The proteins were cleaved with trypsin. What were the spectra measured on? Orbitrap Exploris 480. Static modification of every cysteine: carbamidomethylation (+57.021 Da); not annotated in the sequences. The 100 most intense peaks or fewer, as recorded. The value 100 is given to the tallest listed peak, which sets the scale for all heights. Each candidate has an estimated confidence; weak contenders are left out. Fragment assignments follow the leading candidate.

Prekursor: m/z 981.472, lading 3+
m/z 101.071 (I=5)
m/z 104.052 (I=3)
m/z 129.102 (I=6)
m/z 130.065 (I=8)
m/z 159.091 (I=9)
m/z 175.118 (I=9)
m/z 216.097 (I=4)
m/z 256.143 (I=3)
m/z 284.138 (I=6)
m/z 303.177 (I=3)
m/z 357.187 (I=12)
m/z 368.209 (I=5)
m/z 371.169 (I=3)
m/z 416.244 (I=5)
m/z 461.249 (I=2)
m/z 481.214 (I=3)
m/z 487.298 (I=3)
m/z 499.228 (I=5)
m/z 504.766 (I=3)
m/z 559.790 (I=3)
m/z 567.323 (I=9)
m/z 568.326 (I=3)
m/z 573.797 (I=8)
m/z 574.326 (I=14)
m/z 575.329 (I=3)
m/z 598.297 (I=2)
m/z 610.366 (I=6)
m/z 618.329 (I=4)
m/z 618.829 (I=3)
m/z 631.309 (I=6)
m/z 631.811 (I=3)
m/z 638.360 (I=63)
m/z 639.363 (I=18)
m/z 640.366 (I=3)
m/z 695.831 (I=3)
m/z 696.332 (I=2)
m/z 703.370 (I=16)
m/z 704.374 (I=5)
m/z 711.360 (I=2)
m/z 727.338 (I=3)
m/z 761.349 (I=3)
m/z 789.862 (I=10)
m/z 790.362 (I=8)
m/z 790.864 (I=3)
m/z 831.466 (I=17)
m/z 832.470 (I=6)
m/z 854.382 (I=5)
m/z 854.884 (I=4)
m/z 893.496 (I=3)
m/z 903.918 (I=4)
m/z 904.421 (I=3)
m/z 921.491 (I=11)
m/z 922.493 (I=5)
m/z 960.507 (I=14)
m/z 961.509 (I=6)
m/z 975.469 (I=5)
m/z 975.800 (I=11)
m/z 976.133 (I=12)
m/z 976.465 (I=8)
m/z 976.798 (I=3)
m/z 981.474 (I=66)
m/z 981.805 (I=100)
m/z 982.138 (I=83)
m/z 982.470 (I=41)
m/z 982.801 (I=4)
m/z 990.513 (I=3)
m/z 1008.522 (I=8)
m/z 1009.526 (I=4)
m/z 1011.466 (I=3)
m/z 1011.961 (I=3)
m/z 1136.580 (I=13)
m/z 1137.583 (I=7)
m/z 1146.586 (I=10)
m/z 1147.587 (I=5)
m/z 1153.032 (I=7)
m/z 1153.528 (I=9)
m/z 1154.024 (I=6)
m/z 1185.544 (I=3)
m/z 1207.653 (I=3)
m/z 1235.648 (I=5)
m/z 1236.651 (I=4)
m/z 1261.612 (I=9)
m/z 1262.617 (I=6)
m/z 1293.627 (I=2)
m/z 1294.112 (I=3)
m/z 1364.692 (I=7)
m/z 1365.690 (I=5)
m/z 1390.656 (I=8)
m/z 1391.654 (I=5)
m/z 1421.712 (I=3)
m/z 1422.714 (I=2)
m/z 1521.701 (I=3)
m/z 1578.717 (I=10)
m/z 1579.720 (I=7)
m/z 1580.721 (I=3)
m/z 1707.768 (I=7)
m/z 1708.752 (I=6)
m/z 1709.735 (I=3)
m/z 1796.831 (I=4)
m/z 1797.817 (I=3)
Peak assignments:
  175.118 y1
  303.177 y2
  487.298 y4
  574.326 y5
  703.370 y6
  831.466 y7
  960.507 y8
  1146.586 y9
  573.797 y9(2+)
  1261.612 y10
  631.309 y10(2+)
  1390.656 y11
  695.831 y11(2+)
  1521.701 y12
  761.349 y12(2+)
  1578.717 y13
  789.862 y13(2+)
  1707.768 y14
  854.382 y14(2+)
  903.918 y15(2+)
  1011.466 y17(2+)
  1153.032 y19(2+)
  357.187 b3
  567.323 b5
  638.360 b6
  368.209 b7(2+)
  921.491 b8
  461.249 b8(2+)
  1008.522 b9
  504.766 b9(2+)
  1136.580 b10
  1235.648 b11
  618.329 b11(2+)
  1364.692 b12
  1421.712 b13
  711.360 b13(2+)
  1796.831 b16
  990.513 b9-H2O
  559.790 b10-H2O(2+)
  610.366 a6
  893.496 a8
  1207.653 a11
  975.469 p-H2O(3+)
  975.800 p-NH3(3+)
  981.474 p(3+)
  216.097 internal SQ
  256.143 internal PW-CO
  284.138 internal PW
  371.169 internal PWS
  499.228 internal PWSQ
  598.297 internal PWSQV
  727.338 internal PWSQVE
  101.071 imm. Q
  104.052 imm. M
  159.091 imm. W
  568.326 b5 iso1
  575.329 y5 iso1
  618.829 b11(2+) iso1
  631.811 y10(2+) iso1
  639.363 b6 iso1
  640.366 b6 iso2
  696.332 y11(2+) iso1
  704.374 y6 iso1
  790.362 y13(2+) iso1
  790.864 y13(2+) iso2
  832.470 y7 iso1
  854.884 y14(2+) iso1
  904.421 y15(2+) iso1
  922.493 b8 iso1
  961.509 y8 iso1
  976.133 p-NH3(3+) iso1
  976.465 p-NH3(3+) iso2
  976.798 p-NH3(3+) iso3
  981.805 p(3+) iso1
  982.138 p(3+) iso2
  982.470 p(3+) iso3
  1009.526 b9 iso1
  1011.961 y17(2+) iso1
  1137.583 b10 iso1
  1147.587 y9 iso1
  1153.528 y19(2+) iso1
  1154.024 y19(2+) iso2
  1236.651 b11 iso1
  1262.617 y10 iso1
  1365.690 b12 iso1
  1391.654 y11 iso1
  1422.714 b13 iso1
  1579.720 y13 iso1
  1580.721 y13 iso2
Sequence: RAEPLAPWSQVEGMEDWEKESALQR
Conf.: near certain
Elemental formula: C128H196N36O42S
Calculated mass: 2941.4029 Da
Share of listed intensity explained: 95%
Backbone bonds with an ion: 20 of 24
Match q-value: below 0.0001
Order not fixed by the main ion series: R1-E3, P4-L5, A22-L23